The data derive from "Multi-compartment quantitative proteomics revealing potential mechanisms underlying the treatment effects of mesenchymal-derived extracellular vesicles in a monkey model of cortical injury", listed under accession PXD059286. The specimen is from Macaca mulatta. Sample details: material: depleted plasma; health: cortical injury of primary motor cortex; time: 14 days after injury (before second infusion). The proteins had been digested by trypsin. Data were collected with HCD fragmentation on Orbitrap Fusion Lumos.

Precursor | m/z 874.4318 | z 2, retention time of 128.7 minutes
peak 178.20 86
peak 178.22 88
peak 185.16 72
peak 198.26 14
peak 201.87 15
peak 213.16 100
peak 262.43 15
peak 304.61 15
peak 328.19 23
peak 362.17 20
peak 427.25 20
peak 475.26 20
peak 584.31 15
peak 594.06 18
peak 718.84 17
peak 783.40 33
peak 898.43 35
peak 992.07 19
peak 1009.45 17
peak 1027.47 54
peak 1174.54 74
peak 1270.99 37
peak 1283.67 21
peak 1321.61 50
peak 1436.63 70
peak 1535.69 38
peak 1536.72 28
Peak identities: 783.40: y6+ | 898.43: y7+ +D | 1027.47: y8+ +E | 1174.54: y9+ +F | 1321.61: y10+ +F | 1436.63: y11+ +D | 1535.69: y12+ +V | 213.16: b2+ +VL | 427.25: b4+ +VD | 1009.45: y8-H2O+ | 185.16: a2+ | 362.17: VDF internal
Putative peptide: VLVDFFEDTESYRK
Estimated confidence: 0.99
PTMs: none
Chemical formula: C80H118N18O26
Intensity explained: 58%
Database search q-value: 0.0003
From protein: Histidine-rich glycoprotein (EGK_11809, G7MJ28)
Location: 143-156
Taxon: Macaca mulatta
Neutral mass: 1746.849 Da
Stretches of unproven order: V1-L2, T9-K14